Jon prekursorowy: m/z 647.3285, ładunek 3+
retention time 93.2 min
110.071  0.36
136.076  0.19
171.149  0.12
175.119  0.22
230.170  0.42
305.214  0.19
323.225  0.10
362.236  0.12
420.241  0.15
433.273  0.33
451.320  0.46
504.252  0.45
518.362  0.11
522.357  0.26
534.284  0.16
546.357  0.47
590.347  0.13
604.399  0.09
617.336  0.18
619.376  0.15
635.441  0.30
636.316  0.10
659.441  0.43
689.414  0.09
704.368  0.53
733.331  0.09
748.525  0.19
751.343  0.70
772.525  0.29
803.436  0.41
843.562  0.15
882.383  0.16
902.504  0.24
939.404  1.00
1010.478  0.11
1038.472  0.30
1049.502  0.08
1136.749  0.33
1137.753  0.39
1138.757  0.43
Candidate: (tmtpro)-DSEDMGVVVSLGTGNR (confident, 99%)
PTMs: a TMTpro tag on the N-terminus
Theoretical neutral mass: 1938.9641 Da
Error: -0.2 ppm
Matched intensity: 44%
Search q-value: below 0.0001
Species: Homo sapiens
Marked peaks:
110.071  0.36 [none]
136.076  0.19 [none]
171.149  0.12 [none]
175.119  0.22 [y1+]
230.170  0.42 [none]
305.214  0.19 [tag ion]
323.225  0.10 [none]
362.236  0.12 [none]
420.241  0.15 [b1+]
433.273  0.33 [none]
451.320  0.46 [none]
504.252  0.45 [y5+]
518.362  0.11 [none]
522.357  0.26 [none]
534.284  0.16 [none]
546.357  0.47 [none]
590.347  0.13 [none]
604.399  0.09 [none]
617.336  0.18 [y6+]
619.376  0.15 [none]
635.441  0.30 [none]
636.316  0.10 [b3+]
659.441  0.43 [none]
689.414  0.09 [none]
704.368  0.53 [y7+]
733.331  0.09 [b4-H2O+]
748.525  0.19 [none]
751.343  0.70 [b4+]
772.525  0.29 [none]
803.436  0.41 [y8+]
843.562  0.15 [none]
882.383  0.16 [b5+]
902.504  0.24 [y9+]
939.404  1.00 [b6+]
1010.478  0.11 [a7+]
1038.472  0.30 [b7+]
1049.502  0.08 [none]
1136.749  0.33 [none]
1137.753  0.39 [none]
1138.757  0.43 [none]

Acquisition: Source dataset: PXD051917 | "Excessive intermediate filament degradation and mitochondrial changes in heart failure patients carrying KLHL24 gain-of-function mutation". Taxonomy: Homo sapiens. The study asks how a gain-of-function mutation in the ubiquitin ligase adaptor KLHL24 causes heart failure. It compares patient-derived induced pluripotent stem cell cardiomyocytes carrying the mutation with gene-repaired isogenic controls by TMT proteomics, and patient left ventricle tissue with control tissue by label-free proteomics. Proteins were cut into peptides with trypsin. The peptide ions were fragmented by HCD; the mass spectrometer was Orbitrap Exploris 480.